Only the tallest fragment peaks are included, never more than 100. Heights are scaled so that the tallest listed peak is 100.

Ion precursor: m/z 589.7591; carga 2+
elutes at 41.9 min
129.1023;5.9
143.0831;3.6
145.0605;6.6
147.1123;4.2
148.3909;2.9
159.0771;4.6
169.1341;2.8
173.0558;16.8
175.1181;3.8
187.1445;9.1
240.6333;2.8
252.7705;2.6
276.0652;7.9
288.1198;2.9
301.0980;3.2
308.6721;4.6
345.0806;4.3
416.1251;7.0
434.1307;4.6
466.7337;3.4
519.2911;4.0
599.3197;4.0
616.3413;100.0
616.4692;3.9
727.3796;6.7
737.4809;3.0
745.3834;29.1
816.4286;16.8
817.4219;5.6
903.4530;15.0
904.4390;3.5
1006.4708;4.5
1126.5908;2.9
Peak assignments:
- 145.0605: a2+
- 159.0771: internal SA
- 173.0558: b2+
- 175.1181: y1+
- 276.0652: b3+
- 288.1198: internal SAE
- 308.6721: y6++
- 345.0806: b4-H2O+
- 416.1251: b5-H2O+
- 434.1307: b5+
- 519.2911: y5+
- 599.3197: y6-NH3+
- 616.3413: y6+
- 727.3796: y7-H2O+
- 745.3834: y7+
- 816.4286: y8+
- 903.4530: y9+
- 1006.4708: y10+
Putative peptide: DGCSAEPSAVSR
Probability: 99%
Modified residues: none; Chemical formula: C45H75N15O20S; Calculated monoisotopic mass: 1177.5034 Da; Error: +0.3 ppm; Organism: Ramazzottius varieornatus

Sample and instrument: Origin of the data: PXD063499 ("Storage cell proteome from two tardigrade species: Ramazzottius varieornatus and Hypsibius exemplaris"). Organisms in this study: Ramazzottius varieornatus and Hypsibius exemplaris. The sample: material: storage cells; treatment: starved 48 h. The peptides result from digestion with trypsin. Instrument and fragmentation method: Orbitrap Exploris 480, HCD.